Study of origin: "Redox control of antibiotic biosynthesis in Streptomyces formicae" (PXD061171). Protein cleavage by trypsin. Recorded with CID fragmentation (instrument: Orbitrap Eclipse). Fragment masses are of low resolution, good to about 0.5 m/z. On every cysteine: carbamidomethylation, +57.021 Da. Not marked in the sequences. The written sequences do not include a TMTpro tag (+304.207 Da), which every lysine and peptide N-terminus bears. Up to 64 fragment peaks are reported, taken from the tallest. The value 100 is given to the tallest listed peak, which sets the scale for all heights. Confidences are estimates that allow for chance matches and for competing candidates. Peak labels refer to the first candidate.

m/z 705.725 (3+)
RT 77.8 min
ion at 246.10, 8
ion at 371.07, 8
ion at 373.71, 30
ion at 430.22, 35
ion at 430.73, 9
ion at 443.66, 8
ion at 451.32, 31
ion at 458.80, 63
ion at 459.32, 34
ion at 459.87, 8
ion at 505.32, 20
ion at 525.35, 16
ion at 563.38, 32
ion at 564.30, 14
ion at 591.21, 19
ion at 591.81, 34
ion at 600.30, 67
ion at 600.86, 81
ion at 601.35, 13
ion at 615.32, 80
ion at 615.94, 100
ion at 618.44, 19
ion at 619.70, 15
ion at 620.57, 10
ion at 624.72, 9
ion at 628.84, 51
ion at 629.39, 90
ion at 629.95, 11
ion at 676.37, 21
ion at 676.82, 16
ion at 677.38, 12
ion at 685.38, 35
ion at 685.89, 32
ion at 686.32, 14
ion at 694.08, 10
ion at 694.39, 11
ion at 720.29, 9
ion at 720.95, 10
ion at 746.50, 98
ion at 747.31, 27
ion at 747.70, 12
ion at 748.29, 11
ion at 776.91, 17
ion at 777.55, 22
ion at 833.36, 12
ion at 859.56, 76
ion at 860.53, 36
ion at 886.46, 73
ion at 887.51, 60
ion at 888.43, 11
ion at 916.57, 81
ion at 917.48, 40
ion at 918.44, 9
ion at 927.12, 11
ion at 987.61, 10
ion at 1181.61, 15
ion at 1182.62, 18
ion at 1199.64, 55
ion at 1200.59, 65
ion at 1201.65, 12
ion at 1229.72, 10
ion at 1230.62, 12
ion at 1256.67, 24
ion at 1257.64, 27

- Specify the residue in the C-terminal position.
  R, arginine.

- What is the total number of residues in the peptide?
  Residue count: 17.

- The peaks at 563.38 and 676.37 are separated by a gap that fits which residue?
  Observed difference: 112.99. Matching residue: leucine or isoleucine (L/I). Residue mass: 113.08.

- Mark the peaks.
  246.10 y2 +AR
563.38 y5 +TTD
676.37 y6 +I
886.46 y8 +PI
443.66 y8++
987.61 y9 +T
1199.64 y11 +PD
600.30 y11++
1256.67 y12 +G
628.84 y12++
685.38 y13++ +I
505.32 b2 +EA
618.44 b3 +L
746.50 b4 +Q
859.56 b5 +I
916.57 b6 +G
1229.72 b9 +PDT
615.32 b9++
720.29 b11++ +PI
776.91 b12++ +I
1181.61 y11-H2O
1182.62 y11-NH3
564.30 y5 iso1
747.31 b4 iso1
860.53 b5 iso1
917.48 b6 iso1

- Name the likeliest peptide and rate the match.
  EALQIGPDTPIITTDAR (99%)

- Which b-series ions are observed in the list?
  b2, b3, b4, b5, b6, b9, b11 and b12.

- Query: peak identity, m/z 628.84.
  At m/z 628.84 the ion is y12++, which denotes the last 12 residues (GPDTPIITTDAR), charge 2+.

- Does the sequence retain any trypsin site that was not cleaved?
  Missed cleavages: none.